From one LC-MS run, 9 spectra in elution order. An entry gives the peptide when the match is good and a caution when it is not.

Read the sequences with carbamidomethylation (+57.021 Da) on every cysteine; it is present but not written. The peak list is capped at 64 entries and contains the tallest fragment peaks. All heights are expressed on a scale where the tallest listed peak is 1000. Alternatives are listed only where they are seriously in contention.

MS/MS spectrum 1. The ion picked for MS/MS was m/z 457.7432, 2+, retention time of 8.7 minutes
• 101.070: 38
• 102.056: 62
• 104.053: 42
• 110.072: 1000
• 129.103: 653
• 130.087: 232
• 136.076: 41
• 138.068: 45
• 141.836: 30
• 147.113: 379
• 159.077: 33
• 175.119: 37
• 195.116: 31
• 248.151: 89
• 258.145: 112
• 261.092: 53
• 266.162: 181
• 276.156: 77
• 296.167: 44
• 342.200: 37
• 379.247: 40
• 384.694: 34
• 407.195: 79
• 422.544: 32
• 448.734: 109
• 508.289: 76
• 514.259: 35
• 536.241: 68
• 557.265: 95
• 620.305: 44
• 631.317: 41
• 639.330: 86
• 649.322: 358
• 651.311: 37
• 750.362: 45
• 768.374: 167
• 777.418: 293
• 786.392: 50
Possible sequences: {"HKLEMEK": 0.99}
Peak labels:
  102.056 imm. E
  104.053 imm. M
  110.072 imm. H
  129.103 y1-H2O
  130.087 y1-NH3
  147.113 y1
  248.151 b2-H2O
  258.145 y2-H2O
  261.092 int(EM)
  266.162 b2
  276.156 y2
  379.247 b3
  384.694 b6^2
  407.195 y3
  448.734 precursor-H2O^2
  508.289 b4
  536.241 y4
  631.317 y5-H2O
  639.330 b5
  649.322 y5
  750.362 b6-H2O
  768.374 b6
  777.418 y6

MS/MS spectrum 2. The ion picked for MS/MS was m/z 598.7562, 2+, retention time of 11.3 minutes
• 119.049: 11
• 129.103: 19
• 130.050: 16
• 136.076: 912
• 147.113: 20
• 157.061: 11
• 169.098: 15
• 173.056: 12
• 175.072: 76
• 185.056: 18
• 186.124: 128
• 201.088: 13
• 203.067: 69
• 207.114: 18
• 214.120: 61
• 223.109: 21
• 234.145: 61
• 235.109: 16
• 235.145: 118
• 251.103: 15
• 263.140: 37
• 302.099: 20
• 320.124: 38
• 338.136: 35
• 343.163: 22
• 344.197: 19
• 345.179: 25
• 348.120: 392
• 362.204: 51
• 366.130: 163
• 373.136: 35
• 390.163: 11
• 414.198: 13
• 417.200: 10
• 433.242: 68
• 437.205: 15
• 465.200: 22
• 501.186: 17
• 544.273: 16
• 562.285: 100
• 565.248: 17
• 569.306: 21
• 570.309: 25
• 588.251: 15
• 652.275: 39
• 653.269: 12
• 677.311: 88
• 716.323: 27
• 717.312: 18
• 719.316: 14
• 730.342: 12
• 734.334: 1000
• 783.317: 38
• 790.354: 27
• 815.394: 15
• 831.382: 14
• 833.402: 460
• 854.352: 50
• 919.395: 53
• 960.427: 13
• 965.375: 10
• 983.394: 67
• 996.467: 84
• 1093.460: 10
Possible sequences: {"NVEAMSGM[+15.9949]EGR": 0.85}
Peak labels:
  186.124 a2
  214.120 b2
  343.163 b3
  414.198 b4
  565.248 y5
  652.275 y6
  719.316 y7-CH4SO
  783.317 y7
  790.354 y8-CH4SO
  854.352 y8
  919.395 y9-CH4SO
  965.375 b9
  983.394 y9

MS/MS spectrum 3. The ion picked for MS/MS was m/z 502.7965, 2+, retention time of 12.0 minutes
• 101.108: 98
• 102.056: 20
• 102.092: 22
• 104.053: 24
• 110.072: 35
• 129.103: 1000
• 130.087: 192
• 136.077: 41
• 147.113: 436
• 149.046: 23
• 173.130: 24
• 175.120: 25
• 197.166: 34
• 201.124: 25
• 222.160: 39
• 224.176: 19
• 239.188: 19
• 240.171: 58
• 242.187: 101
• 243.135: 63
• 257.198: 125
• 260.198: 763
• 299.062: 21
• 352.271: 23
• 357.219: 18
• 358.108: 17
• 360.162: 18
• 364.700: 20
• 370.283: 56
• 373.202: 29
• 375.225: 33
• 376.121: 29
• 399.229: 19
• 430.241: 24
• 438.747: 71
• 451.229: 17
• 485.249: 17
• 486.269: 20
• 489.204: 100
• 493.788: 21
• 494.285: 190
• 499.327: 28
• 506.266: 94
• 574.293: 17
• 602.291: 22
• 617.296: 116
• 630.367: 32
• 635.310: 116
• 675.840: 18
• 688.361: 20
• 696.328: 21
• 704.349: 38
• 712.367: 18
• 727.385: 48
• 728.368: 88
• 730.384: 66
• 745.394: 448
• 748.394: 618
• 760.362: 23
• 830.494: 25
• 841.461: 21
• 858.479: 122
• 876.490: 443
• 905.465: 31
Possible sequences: {"KKLEMDLK": 0.99}
Peak labels:
  101.108 a1
  102.056 imm. E
  104.053 imm. M
  129.103 y1-H2O
  130.087 y1-NH3
  147.113 y1
  239.188 b2-H2O
  240.171 b2-NH3
  242.187 y2-H2O
  243.135 int(LE)
  257.198 b2
  260.198 y2
  352.271 b3-H2O
  357.219 y3-H2O
  358.108 int(EMD-H2O)
  360.162 int(MDL)
  370.283 b3
  373.202 b6^2
  375.225 y3
  376.121 int(EMD)
  438.747 y7^2
  489.204 int(LEMD)
  493.788 precursor-H2O^2
  494.285 precursor-NH3^2
  499.327 b4
  506.266 y4
  617.296 y5-H2O
  630.367 b5
  635.310 y5
  727.385 b6-H2O
  728.368 b6-NH3
  730.384 y6-H2O
  745.394 b6
  748.394 y6
  858.479 b7
  876.490 y7

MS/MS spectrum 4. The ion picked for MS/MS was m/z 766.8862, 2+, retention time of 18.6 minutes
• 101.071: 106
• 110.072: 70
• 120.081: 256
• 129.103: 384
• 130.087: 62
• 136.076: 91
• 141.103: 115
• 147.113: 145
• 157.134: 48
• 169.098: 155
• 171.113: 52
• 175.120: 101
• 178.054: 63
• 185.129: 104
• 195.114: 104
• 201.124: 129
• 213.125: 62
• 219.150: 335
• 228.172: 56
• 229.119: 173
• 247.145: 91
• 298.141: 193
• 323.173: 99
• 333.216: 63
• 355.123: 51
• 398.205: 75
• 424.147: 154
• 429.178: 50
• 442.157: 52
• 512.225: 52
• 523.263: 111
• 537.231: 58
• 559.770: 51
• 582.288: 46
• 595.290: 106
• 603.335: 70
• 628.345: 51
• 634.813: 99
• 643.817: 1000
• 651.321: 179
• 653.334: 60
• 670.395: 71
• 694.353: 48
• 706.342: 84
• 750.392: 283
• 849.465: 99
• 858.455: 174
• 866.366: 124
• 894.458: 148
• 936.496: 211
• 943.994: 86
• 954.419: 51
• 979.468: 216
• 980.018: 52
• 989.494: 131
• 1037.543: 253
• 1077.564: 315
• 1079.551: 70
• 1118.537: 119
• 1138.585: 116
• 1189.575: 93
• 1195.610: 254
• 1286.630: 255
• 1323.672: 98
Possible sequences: {"FVPAEMGMHTVSVK": 0.99}
Peak labels:
  110.072 imm. H
  120.081 imm. F
  129.103 y1-H2O
  130.087 y1-NH3
  147.113 y1
  219.150 a2
  228.172 y2-H2O
  247.145 b2
  298.141 int(PAE)
  333.216 y3
  559.770 y10^2
  595.290 y11^2
  634.813 y12-H2O^2
  643.817 y12^2
  670.395 y6
  858.455 y8
  989.494 y9
  1118.537 y10
  1189.575 y11
  1286.630 y12

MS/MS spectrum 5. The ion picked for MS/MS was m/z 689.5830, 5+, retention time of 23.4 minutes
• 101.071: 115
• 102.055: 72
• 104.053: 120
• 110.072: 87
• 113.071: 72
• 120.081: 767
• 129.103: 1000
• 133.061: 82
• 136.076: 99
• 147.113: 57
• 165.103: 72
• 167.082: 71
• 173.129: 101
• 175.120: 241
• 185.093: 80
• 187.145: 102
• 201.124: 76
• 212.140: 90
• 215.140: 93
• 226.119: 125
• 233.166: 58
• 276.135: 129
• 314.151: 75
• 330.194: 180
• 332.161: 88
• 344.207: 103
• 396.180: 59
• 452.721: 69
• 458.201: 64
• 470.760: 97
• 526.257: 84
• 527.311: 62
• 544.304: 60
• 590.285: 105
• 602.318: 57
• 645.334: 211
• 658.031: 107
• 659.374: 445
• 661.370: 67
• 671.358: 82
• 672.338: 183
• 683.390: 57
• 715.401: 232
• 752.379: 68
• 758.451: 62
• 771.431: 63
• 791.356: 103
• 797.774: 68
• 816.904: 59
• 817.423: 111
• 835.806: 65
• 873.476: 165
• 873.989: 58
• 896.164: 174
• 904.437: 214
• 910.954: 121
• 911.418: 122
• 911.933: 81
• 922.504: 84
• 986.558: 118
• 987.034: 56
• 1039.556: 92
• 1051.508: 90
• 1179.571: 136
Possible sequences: {"KKTDELPQLVTLPHPNLHGPEILDVPSTVQK": 0.90}
Peak labels:
  101.071 imm. Q
  102.055 imm. E
  110.072 imm. H
  129.103 b2^2
  147.113 y1
  330.194 y6^2
  470.760 b8^2
  527.311 b9^2
  544.304 y5-H2O
  602.318 b5
  659.374 y6
  715.401 b6
  758.451 y7
  797.774 y22^3
  873.476 y8
  873.989 y16^2
  896.164 b24^3
  922.504 y17^2
  986.558 y9
  1039.556 y19^2

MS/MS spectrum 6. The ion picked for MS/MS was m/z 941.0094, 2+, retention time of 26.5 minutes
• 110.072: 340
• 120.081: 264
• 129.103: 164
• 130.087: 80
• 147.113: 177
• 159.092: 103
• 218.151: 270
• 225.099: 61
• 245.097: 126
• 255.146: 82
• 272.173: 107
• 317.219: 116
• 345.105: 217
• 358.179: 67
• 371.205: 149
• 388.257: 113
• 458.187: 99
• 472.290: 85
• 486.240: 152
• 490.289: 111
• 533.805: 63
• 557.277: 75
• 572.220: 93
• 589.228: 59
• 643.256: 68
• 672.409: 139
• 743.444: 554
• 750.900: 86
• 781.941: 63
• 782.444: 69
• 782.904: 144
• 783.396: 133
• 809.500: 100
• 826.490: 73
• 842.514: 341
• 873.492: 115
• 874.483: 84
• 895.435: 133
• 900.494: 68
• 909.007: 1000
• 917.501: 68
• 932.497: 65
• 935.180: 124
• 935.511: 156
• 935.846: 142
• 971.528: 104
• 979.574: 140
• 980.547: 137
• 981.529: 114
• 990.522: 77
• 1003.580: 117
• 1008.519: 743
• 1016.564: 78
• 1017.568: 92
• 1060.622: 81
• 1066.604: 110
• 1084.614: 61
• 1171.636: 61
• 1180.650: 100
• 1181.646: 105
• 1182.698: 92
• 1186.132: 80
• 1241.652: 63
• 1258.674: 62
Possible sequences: {"RVDFETFLPM[+15.9949]LQAVAK": 0.90}
Peak labels:
  120.081 imm. F
  129.103 y1-H2O
  130.087 y1-NH3
  147.113 y1
  218.151 y2
  317.219 y3
  358.179 int(LPM[+15.9949])
  371.205 b3
  388.257 y4
  486.240 int(PM[+15.9949]LQ)
  557.277 int(PM[+15.9949]LQA)
  782.904 b13^2
  873.492 y8
  895.435 b7
  909.007 precursor-CH4SO^2
  932.497 precursor-NH3^2
  1008.519 b8

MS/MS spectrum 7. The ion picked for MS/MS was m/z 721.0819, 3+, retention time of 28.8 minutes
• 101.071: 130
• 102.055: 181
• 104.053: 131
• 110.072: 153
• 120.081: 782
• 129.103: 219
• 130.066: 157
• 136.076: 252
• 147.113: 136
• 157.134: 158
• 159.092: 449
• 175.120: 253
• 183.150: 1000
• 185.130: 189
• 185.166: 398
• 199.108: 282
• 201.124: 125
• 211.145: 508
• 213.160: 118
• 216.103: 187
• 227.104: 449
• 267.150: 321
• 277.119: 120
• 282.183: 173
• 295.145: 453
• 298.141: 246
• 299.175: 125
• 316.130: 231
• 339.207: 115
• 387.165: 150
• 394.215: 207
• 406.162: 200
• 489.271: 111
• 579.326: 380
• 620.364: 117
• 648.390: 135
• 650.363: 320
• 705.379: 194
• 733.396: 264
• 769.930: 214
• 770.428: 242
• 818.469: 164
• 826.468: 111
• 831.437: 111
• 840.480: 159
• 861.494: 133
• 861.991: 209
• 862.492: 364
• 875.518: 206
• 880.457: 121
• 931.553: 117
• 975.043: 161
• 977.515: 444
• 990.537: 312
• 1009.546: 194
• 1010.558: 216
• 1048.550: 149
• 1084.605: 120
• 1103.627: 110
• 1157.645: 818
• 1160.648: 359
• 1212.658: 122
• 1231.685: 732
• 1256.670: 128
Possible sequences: {"VIPEAIVNLQMLTHLNLSR": 0.99}
Peak labels:
  101.071 imm. Q
  102.055 imm. E
  104.053 imm. M
  110.072 imm. H
  175.120 y1
  185.166 a2
  213.160 b2
  489.271 y4
  650.363 y17^3
  769.930 y13^2
  770.428 y13^2 iso1
  818.469 b8-H2O
  826.468 y14^2
  840.480 y7
  861.991 y15^2
  862.492 y15^2 iso1
  931.553 b9-H2O
  975.043 y17^2
  1084.605 y9
  1212.658 y10

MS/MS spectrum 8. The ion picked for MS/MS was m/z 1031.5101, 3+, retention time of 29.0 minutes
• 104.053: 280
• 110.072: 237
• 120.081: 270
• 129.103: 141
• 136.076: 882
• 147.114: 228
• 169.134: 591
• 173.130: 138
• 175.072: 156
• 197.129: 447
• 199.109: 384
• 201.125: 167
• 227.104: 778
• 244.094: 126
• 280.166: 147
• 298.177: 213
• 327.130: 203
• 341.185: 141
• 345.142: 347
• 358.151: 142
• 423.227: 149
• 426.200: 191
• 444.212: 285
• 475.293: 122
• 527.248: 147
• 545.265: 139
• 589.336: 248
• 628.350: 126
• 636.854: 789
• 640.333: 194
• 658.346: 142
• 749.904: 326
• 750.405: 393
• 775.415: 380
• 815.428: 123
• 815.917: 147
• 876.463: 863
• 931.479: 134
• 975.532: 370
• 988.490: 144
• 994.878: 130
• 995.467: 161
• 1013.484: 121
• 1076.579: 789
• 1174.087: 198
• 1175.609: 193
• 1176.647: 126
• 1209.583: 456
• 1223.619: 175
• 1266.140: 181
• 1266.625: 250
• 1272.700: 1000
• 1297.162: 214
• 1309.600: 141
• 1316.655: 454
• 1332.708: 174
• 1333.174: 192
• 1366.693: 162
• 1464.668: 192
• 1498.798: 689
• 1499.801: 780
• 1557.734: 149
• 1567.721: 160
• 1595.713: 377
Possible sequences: {"EDLAAFVEELDKVEAQEREDILAGMSGK": 0.60}
Peak labels:
  104.053 imm. M
  120.081 imm. F
  129.103 y1-H2O
  147.114 y1
  988.490 y18^2
  1174.087 y21^2
  1223.619 y22^2
  1297.162 y23^2

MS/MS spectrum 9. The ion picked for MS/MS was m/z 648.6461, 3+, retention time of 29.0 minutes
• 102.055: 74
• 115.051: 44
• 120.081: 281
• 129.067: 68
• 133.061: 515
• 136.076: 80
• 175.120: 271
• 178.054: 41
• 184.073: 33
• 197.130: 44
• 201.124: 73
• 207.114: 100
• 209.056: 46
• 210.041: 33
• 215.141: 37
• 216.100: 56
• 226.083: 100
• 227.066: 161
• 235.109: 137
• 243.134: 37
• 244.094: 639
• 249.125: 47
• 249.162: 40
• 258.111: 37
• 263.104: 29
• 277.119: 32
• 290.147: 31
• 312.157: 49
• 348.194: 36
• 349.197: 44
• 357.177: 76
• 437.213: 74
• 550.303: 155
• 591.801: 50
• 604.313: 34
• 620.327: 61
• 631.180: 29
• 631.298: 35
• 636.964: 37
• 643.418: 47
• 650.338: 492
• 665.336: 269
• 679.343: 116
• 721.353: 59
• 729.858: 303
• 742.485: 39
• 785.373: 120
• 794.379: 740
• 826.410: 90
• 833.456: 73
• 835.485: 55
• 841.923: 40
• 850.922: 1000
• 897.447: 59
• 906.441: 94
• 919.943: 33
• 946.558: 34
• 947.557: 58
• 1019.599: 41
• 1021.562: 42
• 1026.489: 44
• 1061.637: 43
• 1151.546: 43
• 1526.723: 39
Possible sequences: {"DQLEEFREAFELFDR": 0.99}
Peak labels:
  102.055 imm. E
  120.081 imm. F
  175.120 y1
  215.141 int(LE-CO)
  216.100 a2
  226.083 b2-H2O
  227.066 b2-NH3
  235.109 int(FD-CO)
  243.134 int(LE)
  244.094 b2
  249.125 int(EF-CO)
  263.104 int(FD)
  277.119 int(EF)
  290.147 y2
  357.177 b3
  437.213 y3
  550.303 y4
  591.801 y9^2
  665.336 y10^2
  679.343 y5
  729.858 y11^2
  785.373 y12-H2O^2
  794.379 y12^2
  826.410 y6
  841.923 y13-H2O^2
  850.922 y13^2
  897.447 y7
  906.441 y14-NH3^2
  1026.489 y8

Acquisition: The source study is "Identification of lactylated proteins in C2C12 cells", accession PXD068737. Species of origin: Mus musculus. The study examines a lactate-responsive subtype of mitochondria-derived vesicles in mouse C2C12 muscle cells. Cells treated with lactate were lysed and lactylated proteins were enriched by immunoprecipitation with an anti-lactyl-lysine antibody and identified by LC-MS/MS. A single immunoprecipitation run is deposited. The sample: strain: C2C12; material: cells; treatment: lactate; dose: 50 mM; extract: anti-lactyl-lysine immunoprecipitation. enzyme=trypsin. Note that the data were acquired on Orbitrap Exploris 480 with HCD fragmentation.